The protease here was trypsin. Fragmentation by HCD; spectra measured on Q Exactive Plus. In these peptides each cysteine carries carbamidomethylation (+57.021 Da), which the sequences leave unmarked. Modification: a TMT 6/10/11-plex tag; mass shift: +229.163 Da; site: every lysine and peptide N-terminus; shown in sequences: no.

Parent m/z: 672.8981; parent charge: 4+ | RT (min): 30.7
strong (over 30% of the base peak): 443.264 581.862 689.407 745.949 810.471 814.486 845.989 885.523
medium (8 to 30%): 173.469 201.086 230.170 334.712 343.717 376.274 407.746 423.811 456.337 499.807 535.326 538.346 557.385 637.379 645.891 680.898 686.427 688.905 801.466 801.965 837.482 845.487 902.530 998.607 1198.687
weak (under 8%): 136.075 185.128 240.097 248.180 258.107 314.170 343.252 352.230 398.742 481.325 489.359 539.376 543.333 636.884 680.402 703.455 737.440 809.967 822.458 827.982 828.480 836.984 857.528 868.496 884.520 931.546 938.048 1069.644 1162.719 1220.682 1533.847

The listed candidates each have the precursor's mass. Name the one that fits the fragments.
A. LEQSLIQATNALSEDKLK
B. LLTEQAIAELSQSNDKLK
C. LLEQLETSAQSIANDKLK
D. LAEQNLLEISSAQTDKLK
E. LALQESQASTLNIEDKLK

B: LLTEQAIAELSQSNDKLK.

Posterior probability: 99%
Interpreted peaks: internal AI at 185.128; internal AE at 201.086; intact tag at 230.170; internal EQ-H2O at 240.097; internal EQ at 258.107; internal IAE at 314.170; b1+ at 343.252; y1+ at 376.274; y3++ at 423.811; b2+ at 456.337; y4++ at 481.325; y2+ at 489.359; y5++ at 538.346; b3-H2O+ at 539.376; b3+ at 557.385; y6++ at 581.862; y7-H2O++ at 636.884; y7-NH3++ at 637.379; y7++ at 645.891; y8-H2O++ at 680.402; y8-NH3++ at 680.898; b4+ at 686.427; y8++ at 689.407; y9-NH3++ at 737.440; y9++ at 745.949; y10-H2O++ at 801.466; y10-NH3++ at 801.965; y10++ at 810.471; b5+ at 814.486; y11-H2O++ at 836.984; y11-NH3++ at 837.482; y11++ at 845.989; a6+ at 857.528; b6-NH3+ at 868.496; b6+ at 885.523; y12++ at 902.530; y13++ at 938.048; b7+ at 998.607; b8+ at 1069.644; y6+ at 1162.719; b9+ at 1198.687